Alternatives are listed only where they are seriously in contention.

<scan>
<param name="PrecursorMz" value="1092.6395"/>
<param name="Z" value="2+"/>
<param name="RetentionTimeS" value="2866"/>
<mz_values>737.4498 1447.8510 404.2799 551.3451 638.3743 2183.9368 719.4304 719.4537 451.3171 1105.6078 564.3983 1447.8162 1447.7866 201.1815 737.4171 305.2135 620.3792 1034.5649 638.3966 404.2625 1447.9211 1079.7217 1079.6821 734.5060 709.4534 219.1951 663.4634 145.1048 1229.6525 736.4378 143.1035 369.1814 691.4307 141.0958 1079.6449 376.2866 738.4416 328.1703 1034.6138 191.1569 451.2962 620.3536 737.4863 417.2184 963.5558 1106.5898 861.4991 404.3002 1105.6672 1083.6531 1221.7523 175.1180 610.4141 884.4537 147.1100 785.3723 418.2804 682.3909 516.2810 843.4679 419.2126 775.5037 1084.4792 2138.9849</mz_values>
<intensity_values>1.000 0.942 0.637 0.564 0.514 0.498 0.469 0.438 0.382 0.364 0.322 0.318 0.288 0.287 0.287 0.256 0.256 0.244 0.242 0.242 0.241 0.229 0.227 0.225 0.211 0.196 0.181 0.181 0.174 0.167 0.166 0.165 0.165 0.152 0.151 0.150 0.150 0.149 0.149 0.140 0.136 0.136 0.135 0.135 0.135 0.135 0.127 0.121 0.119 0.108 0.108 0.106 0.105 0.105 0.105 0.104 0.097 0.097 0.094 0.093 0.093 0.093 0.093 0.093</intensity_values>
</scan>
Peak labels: 737.4498 b_4, 1447.8510 y_11, 404.2799 b_1, 551.3451 b_2, 638.3743 b_3, 719.4304 b_4-H2O, 451.3171 y_1, 1105.6078 b_8, 564.3983 y_2, 305.2135 intact tag, 620.3792 b_3-H2O, 1034.5649 b_7, 1079.6821 y_7, 734.5060 y_4, 709.4534 a_4, 663.4634 y_3, 369.1814 int(PEAA), 376.2866 a_1, 738.4416 b_4 isotope, 417.2184 int(APFT), 963.5558 b_6, 1083.6531 precursor-H2O²⁺, 1221.7523 y_9, 516.2810 int(PFTAV)
Candidate: [iTRAQ8plex]-VFSVPEAAPFTAVLK[iTRAQ8plex]
Reliability: 99%
Could also be: none close
Monoisotopic mass: 2183.2816 Da; Error: -7.8 ppm; Backbone bonds with an ion: 11 of 14; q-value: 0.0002; Order taken from the database: P5-E6, P9-T11

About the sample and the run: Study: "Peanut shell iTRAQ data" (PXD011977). In terms of species, the sample is from Arachis hypogaea. Sample details: run type: fraction series; material: shell; extract: high-pH reversed-phase peptide fraction; itraq channels: mixed treatment conditions. Enzymatic digestion was performed using trypsin. Tandem mass spectra were obtained on TripleTOF 5600.